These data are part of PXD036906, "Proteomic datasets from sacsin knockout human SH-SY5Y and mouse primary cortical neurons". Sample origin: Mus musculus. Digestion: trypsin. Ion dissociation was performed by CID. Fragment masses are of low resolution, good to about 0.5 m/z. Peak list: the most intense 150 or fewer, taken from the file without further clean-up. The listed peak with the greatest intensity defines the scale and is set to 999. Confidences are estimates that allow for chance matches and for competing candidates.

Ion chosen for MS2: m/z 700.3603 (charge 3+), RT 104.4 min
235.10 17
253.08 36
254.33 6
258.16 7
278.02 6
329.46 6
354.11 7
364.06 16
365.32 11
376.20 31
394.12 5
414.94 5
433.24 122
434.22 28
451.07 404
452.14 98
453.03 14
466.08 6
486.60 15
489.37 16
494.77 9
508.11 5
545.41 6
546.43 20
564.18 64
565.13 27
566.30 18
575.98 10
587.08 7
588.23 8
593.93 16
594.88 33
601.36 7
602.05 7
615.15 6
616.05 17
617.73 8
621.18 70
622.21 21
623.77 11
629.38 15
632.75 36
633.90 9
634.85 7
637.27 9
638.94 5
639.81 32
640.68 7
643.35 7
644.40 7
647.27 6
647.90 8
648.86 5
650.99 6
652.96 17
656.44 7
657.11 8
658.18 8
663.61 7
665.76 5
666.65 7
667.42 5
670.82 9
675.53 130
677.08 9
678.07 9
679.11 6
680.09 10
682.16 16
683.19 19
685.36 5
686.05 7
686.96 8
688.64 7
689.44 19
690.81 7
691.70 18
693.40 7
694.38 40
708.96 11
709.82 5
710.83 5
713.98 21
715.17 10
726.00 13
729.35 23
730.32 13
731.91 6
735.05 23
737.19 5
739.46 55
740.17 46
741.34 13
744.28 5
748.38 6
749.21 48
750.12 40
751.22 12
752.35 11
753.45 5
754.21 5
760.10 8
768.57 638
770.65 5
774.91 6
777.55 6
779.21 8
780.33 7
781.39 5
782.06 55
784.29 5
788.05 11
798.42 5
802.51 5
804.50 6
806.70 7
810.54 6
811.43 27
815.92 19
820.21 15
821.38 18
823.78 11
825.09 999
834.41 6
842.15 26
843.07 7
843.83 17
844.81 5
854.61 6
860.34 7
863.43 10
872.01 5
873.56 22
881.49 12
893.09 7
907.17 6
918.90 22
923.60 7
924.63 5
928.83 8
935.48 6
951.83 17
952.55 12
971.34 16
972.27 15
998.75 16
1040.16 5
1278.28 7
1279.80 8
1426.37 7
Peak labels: 253.08 = y2, 451.07 = y4, 564.18 = y5, 621.18 = y6, 729.35 = b5, 639.81 = b9^2, 675.53 = b10^2, 768.57 = b12^2, 825.09 = b13^2, 873.56 = b14^2, 433.24 = y4-H2O, 694.38 = prec-H2O^3, 434.22 = y4-H2O iso1, 452.14 = y4 iso1, 565.13 = y5 iso1, 622.21 = y6 iso1, 730.32 = b5 iso1
Sequence: (tmt)-GDTLLLEC(cam)FAEGLPTPH
Match probability: 99%
Mods: a TMT 6/10/11-plex tag on the N-terminus and carbamidomethylation on C8
Error: -0.8 ppm
Share of listed intensity explained: 64%
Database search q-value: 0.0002
From protein: Neural cell adhesion molecule L1-like protein (Chl1, P70232)
Protein positions: 255-271
Taxon: Mus musculus
Termini: one end was not made by the enzyme
Residues the ladder does not order: G1-L5, L6-F9, P16-H17